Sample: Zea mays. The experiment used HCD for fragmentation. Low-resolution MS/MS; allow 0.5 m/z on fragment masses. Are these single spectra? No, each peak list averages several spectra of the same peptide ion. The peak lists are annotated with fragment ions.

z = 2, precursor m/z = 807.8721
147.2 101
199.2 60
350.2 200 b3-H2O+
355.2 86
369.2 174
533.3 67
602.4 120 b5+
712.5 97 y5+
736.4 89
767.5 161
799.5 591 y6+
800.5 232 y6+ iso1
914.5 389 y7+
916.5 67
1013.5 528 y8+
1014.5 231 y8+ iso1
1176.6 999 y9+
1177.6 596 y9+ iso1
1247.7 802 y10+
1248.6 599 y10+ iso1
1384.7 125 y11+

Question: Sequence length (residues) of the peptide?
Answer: 13 residues.

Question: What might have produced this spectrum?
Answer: VMHAYVDSFDFQR
Chance of being right: 0.99

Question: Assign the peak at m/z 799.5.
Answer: The signal at m/z 799.5 is annotated y6+: the last 6 residues (SFDFQR), charge 1+.